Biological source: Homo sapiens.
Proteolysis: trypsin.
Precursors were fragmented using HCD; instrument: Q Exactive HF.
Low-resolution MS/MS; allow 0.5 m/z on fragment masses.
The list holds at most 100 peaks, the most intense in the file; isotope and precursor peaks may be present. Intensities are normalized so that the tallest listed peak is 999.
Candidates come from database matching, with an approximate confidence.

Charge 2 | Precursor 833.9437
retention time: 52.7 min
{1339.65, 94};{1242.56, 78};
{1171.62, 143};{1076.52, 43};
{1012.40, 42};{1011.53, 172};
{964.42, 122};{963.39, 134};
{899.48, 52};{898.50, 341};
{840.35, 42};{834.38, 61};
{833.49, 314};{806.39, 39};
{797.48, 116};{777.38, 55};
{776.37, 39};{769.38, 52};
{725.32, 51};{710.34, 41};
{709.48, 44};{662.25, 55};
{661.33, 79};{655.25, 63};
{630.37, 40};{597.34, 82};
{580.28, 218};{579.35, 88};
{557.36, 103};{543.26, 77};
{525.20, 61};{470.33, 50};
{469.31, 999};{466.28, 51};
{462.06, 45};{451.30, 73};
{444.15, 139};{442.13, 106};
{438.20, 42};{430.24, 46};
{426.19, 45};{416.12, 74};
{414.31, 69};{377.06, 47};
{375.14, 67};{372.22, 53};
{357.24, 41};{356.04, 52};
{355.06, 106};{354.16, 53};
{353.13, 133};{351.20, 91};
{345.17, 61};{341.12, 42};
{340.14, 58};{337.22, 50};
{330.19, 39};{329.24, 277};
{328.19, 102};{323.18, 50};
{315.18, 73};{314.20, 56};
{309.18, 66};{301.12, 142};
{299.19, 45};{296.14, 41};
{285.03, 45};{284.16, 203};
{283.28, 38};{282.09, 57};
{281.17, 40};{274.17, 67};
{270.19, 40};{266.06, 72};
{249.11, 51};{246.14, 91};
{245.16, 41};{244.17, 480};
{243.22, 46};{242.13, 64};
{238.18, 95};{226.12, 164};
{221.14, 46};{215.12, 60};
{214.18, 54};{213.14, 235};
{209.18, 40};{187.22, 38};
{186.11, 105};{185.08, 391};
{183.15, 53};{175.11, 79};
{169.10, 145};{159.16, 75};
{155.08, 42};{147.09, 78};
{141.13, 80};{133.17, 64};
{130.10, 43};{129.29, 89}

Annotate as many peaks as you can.
m/z 469.31: y5
m/z 244.17: y2
m/z 185.08: a2
m/z 898.50: y9
m/z 213.14: b2
m/z 580.28: y6-NH3
m/z 1011.53: y10
m/z 226.12: y2-H2O
m/z 1171.62: y11
m/z 797.48: y8
m/z 328.19: b3
m/z 1339.65: y13
m/z 579.35: y6-H2O
m/z 597.34: y6
m/z 1242.56: y12
m/z 147.09: y1
m/z 315.18: y3
m/z 451.30: y5-H2O
m/z 777.38: y15 2+
m/z 372.22: y4
m/z 899.48: y9 M+1
m/z 769.38: b7
m/z 470.33: y5 M+1
m/z 1012.40: y10 M+1

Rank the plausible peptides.
LVDPAC(+57.02)ITSIQPGAPK (confidence 99%)

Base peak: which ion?
Ion: y5. m/z: 469.31. Corresponds to the last 5 residues (PGAPK), charge 1+.

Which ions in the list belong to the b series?
b2, b3 and b7.

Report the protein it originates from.
Serine/threonine-protein kinase PAK 4 (PAK4, O96013), residues 53 to 68.

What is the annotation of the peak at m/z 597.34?
The ion observed at m/z 597.34 is y6. It represents the last 6 residues (QPGAPK), charge 1+.